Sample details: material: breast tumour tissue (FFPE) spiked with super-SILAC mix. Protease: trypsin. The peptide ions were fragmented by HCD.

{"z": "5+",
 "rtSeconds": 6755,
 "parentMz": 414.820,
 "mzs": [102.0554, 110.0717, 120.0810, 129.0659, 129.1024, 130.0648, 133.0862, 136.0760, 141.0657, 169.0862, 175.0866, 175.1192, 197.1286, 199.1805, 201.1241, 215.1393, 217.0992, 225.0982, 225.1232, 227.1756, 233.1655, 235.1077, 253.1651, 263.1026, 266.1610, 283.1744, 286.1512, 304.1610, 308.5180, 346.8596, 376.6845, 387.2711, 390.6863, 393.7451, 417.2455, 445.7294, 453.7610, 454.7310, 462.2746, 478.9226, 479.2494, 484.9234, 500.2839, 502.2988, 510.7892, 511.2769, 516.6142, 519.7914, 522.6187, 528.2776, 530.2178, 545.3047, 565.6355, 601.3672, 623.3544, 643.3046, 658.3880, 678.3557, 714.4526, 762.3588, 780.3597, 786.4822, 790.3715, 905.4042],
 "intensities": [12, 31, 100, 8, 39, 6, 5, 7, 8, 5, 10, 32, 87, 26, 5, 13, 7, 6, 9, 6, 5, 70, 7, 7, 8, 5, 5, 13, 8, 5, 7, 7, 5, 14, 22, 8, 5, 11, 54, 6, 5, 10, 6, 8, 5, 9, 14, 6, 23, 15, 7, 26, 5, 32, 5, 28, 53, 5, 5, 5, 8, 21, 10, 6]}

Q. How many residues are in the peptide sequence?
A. Residue count: 16.

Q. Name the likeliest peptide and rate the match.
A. ELDFLREEN(+0.98)HKLQLER
Assignment confidence: 98%

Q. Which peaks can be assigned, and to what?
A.
102.0554	a1
110.0717	immonium H
120.0810	immonium F
175.1192	y1
215.1393	a2
225.1232	b2-H2O
235.1077	internal DF-CO
263.1026	internal DF
266.1610	internal HK
286.1512	y2-H2O
304.1610	y2
308.5180	y7^3
346.8596	y8^3
393.7451	y6^2
417.2455	y3
453.7610	y7-NH3^2
462.2746	y7^2
484.9234	y11^3
511.2769	y8-NH3^2
519.7914	y8^2
522.6187	y12^3
528.2776	y4-NH3
530.2178	internal REEN(+0.98)
545.3047	y4
658.3880	y5
786.4822	y6

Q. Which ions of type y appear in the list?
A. y1, y2, y3, y4, y5, y6, y7, y8, y11 and y12.

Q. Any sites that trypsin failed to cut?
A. n = 2; after R6 and K11.

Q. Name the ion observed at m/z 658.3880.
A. The peak at m/z 658.3880 belongs to y5, i.e. the last 5 residues (LQLER), charge 1+.

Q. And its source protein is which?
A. Periplakin (PPL, O60437), residues 1557 to 1572.